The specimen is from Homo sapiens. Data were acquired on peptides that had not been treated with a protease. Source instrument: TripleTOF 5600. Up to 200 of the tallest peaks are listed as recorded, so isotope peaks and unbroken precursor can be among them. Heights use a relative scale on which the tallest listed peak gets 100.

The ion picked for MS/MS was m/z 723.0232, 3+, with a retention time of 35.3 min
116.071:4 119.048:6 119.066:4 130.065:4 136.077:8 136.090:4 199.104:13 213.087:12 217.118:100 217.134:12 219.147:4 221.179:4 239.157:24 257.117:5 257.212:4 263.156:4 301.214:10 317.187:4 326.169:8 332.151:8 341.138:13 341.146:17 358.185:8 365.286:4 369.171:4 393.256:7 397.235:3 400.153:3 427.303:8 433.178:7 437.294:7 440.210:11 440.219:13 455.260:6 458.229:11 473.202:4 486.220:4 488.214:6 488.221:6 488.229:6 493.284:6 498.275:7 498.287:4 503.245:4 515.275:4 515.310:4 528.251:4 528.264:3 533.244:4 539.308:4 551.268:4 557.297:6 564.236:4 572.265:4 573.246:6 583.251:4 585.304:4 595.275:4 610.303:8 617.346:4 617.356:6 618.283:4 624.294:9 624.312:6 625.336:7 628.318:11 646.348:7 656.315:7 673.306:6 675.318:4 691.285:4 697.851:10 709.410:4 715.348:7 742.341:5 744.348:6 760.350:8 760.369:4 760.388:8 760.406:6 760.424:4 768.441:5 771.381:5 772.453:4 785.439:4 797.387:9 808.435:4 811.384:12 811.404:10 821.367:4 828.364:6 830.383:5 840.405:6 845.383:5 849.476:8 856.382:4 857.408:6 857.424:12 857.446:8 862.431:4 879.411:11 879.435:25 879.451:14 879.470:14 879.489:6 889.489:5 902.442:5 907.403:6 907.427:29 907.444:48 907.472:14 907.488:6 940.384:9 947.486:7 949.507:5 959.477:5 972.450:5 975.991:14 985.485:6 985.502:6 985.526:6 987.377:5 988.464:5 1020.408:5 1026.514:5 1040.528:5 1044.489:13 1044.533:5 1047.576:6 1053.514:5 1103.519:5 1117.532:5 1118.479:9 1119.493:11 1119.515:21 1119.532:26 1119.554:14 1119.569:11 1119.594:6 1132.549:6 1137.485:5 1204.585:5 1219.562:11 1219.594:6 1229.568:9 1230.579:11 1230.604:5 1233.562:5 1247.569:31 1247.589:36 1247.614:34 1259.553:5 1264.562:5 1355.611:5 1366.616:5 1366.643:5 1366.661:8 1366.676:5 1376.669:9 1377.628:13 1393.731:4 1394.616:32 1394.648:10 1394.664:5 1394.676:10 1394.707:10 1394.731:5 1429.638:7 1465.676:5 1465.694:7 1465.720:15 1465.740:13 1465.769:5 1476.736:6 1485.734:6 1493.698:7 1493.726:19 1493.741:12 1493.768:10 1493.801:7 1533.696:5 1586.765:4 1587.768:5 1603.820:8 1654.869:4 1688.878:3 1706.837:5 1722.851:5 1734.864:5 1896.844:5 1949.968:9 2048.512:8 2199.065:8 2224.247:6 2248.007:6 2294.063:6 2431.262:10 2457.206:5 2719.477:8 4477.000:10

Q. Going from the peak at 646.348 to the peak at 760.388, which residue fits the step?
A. Delta = 114.040; match: asparagine (N) (residue mass 114.043).

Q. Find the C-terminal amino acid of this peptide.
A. It is threonine (T).

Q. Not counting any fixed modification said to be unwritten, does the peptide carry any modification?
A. No, none.

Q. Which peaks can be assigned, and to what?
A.
- 217.118: y_2 +PT
- 332.151: y_3 +D
- 433.178: y_4 +T
- 646.348: b_5
- 760.388: b_6 +N
- 907.444: b_7 +F
- 1119.515: b_9 +PD
- 1247.589: b_10 +Q
- 624.294: b_10(2+)
- 1394.648: b_11 +F
- 697.851: b_11(2+)
- 1493.726: b_12 +V
- 811.384: b_13(2+) +Q
- 1734.864: b_14 +I
- 975.991: b_16(2+) +TD
- 199.104: y_2-H2O
- 528.264: y_5-H2O
- 656.315: y_6-H2O
- 902.442: y_8-H2O
- 830.383: y_14-H2O(2+)
- 358.185: b_3-H2O
- 473.202: b_4-NH3
- 628.318: b_5-H2O
- 742.341: b_6-H2O
- 551.268: b_9-H2O(2+)
- 1229.568: b_10-H2O
- 1230.579: b_10-NH3
- 1376.669: b_11-H2O
- 1377.628: b_11-NH3
- 1476.736: b_12-NH3
- 1603.820: b_13-H2O
- 879.451: a_7
- 1219.594: a_10
- 1366.661: a_11
- 1465.720: a_12
- 341.146: internal-PDQ
- 458.229: internal-QITD
- 488.214: internal-FPDQ
- 498.275: internal-LNRN
- 515.275: internal-RNFP
- 715.348: internal-PDQFVQ

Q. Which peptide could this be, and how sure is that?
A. FDLNRNFPDQFVQITDPT (0.99)

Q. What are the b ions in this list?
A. b5, b6, b7, b9, b10, b11, b12, b13, b14 and b16.

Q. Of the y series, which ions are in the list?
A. y2, y3 and y4.